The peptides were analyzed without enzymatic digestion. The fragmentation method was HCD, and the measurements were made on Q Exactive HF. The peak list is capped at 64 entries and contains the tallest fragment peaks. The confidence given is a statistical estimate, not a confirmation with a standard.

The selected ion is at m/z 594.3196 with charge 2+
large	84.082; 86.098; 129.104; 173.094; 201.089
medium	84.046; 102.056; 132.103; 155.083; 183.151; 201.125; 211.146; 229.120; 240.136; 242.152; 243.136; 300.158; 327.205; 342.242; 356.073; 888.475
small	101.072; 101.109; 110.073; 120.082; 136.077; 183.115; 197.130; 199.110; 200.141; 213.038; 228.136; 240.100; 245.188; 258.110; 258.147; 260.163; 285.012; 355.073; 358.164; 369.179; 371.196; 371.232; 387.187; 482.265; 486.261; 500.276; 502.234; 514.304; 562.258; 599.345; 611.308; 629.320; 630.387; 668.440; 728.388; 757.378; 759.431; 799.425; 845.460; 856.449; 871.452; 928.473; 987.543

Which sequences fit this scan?
AEVEEKIEQL [firm]

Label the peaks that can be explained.
84.046 is E-18 immonium; 84.082 is K-17 immonium; 86.098 is L/I immonium; 101.072 is Q immonium; 101.109 is K immonium; 102.056 is E immonium; 132.103 is y1; 173.094 is a2; 201.089 is b2; 242.152 is y2-18; 243.136 is y2-17; 260.163 is y2; 300.158 is b3; 358.164 is EVE internal; 369.179 is EEK-18 internal; 371.196 is y3-18; 371.232 is EKI internal; 387.187 is EEK internal; 486.261 is VEEK internal; 500.276 is EEKI internal; 630.387 is y5; 759.431 is y6; 799.425 is b7; 871.452 is y7-17; 888.475 is y7; 928.473 is b8; 987.543 is y8

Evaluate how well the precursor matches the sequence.
Calculation gives m/z 594.3113, hence an error of +13.9 ppm.